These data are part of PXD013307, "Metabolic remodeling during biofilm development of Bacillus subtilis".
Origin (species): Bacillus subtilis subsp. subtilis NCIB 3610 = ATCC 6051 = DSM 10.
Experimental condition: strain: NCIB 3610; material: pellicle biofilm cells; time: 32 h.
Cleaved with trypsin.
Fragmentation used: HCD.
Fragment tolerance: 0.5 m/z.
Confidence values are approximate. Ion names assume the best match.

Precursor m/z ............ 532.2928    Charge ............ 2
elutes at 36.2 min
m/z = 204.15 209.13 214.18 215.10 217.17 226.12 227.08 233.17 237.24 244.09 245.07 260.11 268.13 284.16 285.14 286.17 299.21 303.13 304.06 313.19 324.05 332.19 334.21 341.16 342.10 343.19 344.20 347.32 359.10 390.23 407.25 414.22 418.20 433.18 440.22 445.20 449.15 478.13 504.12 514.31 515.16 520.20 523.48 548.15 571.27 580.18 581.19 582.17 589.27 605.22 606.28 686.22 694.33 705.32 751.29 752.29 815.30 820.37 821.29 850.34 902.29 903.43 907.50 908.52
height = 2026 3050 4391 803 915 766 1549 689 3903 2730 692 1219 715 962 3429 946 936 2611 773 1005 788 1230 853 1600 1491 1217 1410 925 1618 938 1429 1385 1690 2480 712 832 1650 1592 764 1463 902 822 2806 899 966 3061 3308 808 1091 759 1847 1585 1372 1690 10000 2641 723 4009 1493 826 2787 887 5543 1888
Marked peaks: 204.15 (y2), 214.18 (b3), 285.14 (y3-H2O or a4), 303.13 (y3), 313.19 (b4), 418.20 (y4), 523.48 (parent-H2O 2+), 581.19 (y5), 582.17 (y5 isotope), 694.33 (y6), 751.29 (y7), 752.29 (y7 isotope), 850.34 (y8), 907.50 (y9), 908.52 (y9 isotope)
Proposed peptide: GVGVGLYDVGK
Probability: 0.99
Other contenders: none found
Mods: none | Elemental formula: C48H78N12O15 | Error: +0.1 ppm | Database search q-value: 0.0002